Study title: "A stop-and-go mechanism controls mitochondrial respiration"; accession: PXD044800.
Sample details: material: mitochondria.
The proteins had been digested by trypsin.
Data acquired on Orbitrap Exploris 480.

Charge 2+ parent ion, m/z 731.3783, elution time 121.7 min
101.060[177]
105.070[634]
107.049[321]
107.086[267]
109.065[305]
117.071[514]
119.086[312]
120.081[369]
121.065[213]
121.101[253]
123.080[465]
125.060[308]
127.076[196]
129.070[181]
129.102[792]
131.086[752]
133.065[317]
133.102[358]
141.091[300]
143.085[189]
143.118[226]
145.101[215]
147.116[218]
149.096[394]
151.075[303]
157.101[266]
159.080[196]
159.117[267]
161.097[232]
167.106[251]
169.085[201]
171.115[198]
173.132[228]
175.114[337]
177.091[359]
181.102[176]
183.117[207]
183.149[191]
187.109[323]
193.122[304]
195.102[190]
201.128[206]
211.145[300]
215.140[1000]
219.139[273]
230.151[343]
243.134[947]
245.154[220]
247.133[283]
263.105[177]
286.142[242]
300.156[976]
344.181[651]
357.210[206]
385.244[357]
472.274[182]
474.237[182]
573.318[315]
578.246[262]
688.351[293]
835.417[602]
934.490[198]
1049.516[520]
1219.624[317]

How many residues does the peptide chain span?
It has 13 residues.

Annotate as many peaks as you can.
Imm-F 120.081, a2 215.140, b2 243.134, y2 247.133, internal GID 286.142, b3 300.156, y3 344.181, y4 472.274, y5 573.318, y6 688.351, y7 835.417, y8 934.490, y9 1049.516, y11 1219.624

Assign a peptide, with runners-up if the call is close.
LEGIDVFDTKPLD
Posterior probability: 0.99

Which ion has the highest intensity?
The peak at m/z 215.140 belongs to a2, i.e. the first 2 residues (LE), charge 1+, minus CO.